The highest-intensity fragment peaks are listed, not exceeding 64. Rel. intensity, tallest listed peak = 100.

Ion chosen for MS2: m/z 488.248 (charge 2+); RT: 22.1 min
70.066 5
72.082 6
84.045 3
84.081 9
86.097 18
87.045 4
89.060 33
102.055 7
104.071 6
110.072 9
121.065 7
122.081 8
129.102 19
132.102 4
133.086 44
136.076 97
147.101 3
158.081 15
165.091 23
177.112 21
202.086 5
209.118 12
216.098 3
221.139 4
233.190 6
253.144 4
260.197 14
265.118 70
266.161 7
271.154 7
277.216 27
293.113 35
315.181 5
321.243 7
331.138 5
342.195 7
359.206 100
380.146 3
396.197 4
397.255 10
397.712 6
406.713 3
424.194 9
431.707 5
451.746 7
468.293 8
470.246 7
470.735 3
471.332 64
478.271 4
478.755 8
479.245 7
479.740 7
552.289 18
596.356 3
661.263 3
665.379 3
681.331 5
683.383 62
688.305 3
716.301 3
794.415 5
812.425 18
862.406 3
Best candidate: YESQAHKL - 99%
Monoisotopic mass: 974.4821 Da | Share of listed intensity explained: 46% | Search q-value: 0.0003 | Protein match: Dolichyl pyrophosphate Man9GlcNAc2 alpha-1,3-glucosyltransferase (ALG6, Q9Y672) | Position in protein: 103-110 | Precursor neutral mass: 974.481 Da
Peak annotations:
m/z 136.076: immonium Y
m/z 265.118: a2
m/z 683.383: y6
m/z 293.113: b2
m/z 812.425: y7
m/z 86.097: immonium L/I
m/z 260.197: y2
m/z 397.255: y3
m/z 424.194: int. SQAH
m/z 84.081: immonium K-17
m/z 110.072: immonium H
m/z 468.293: y4
m/z 479.245: parent-18^2
m/z 479.740: parent-17^2
m/z 342.195: y6^2
m/z 266.161: int. HK
m/z 102.055: immonium E
m/z 397.712: y7-18^2
m/z 794.415: y7-18
m/z 132.102: y1
m/z 665.379: y6-18
m/z 84.045: immonium E-18
m/z 406.713: y7^2
m/z 596.356: y5
m/z 716.301: b6
m/z 688.305: a6
m/z 380.146: b3
m/z 216.098: int. SQ

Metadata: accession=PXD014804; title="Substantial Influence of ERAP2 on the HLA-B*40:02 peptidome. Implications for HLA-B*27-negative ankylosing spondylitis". The analysed material came from Homo sapiens. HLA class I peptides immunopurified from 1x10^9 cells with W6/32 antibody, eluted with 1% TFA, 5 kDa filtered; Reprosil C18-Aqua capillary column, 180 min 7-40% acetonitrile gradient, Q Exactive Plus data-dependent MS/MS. Sample details: strain: HMy2.C1R transfected with HLA-B*40:02; material: B lymphoblastoid cells; extract: HLA class I-bound peptides (W6/32 immunoaffinity, acid elution). Measurement was carried out with no protease digestion. Fragmentation method: HCD.